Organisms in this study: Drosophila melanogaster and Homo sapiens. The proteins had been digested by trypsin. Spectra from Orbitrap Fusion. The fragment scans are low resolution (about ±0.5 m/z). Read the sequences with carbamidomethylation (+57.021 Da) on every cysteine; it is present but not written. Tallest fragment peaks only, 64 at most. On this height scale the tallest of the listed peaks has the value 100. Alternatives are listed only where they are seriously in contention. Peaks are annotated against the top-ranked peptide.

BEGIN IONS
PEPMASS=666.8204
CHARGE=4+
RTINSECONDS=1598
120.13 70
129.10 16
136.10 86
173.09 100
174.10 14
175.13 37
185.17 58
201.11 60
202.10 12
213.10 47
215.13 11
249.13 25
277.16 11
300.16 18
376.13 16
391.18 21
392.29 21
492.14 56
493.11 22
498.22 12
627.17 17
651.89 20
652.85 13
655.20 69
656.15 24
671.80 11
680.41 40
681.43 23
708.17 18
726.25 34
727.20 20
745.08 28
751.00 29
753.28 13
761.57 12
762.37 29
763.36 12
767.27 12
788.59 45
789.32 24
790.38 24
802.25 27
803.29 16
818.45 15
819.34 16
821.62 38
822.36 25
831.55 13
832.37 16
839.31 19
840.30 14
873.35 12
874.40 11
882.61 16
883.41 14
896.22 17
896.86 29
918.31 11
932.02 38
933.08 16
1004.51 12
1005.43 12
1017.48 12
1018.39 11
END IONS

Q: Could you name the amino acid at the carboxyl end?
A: Residue: arginine (R).

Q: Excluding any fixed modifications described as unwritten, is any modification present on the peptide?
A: Modifications to report: none.

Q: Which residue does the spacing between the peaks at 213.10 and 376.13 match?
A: For a gap of 163.03, the match is tyrosine (Y), with residue mass 163.06.

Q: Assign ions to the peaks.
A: 120.13 (immonium F), 136.10 (immonium Y), 175.13 (y1), 185.17 (a2), 213.10 (b2), 376.13 (b3), 391.18 (y3), 492.14 (y4), 493.11 (y4 iso1), 655.20 (y5), 656.15 (y5 iso1), 680.41 (b12-H2O²⁺), 726.25 (y19³⁺), 767.27 (b14²⁺), 802.25 (y6), 803.29 (y6 iso1), 832.37 (b7), 873.35 (y7), 896.86 (b16²⁺), 932.02 (b17²⁺), 1005.43 (b18²⁺)

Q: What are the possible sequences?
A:
  VLYIDIDVHHGDGVEEAFYTTDR (0.99)

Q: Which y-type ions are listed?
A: y1, y3, y4, y5, y6, y7 and y19.

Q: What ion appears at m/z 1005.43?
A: mz=1005.43; ion=b18²⁺; description=the first 18 residues (VLYIDIDVHHGDGVEEAF), charge 2+

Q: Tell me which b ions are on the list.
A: b2, b3, b7, b14, b16, b17 and b18.